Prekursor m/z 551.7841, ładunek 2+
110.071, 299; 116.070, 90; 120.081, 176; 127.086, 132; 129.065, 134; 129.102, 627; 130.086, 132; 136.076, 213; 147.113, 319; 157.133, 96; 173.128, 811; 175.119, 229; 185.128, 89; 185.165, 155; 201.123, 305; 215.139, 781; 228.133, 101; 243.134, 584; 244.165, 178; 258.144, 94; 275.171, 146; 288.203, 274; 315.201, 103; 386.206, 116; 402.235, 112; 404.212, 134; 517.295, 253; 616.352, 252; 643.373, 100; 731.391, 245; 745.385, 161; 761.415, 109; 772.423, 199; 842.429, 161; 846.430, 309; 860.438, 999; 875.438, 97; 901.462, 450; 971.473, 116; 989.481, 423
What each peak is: 129.102 y1-18; 130.086 y1-17; 147.113 y1; 215.139 a2; 243.134 b2; 258.144 y2-17; 275.171 y2; 386.206 y3-18; 404.212 y3; 517.295 y4; 731.391 y6; 842.429 y7-18; 860.438 y7; 971.473 y8-18; 989.481 y8
Suggested sequence: LEEDVLEQK - confident
Mods: none
Explained intensity: 50%
Bond coverage: 7 of 8
Observed mass: 1101.554 Da
Stretches of unproven order: D4-V5
Probable second peptide in the scan: SLEEQLSAPK, 2+, precursor 551.29. Ions: 201.123 b2; 244.165 y2; 315.201 y3; 402.235 y4; 643.373 y6; 772.423 y7; 901.462 y8

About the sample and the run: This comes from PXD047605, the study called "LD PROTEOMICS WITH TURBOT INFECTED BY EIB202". This sample is of Scophthalmus maximus origin. The sample: material: liver lipid droplets; time: 48 hours post-injection; treatment: PBS injection (control). Proteolysis was carried out with trypsin. Fragmentation was carried out by HCD, with Q Exactive HF as the instrument.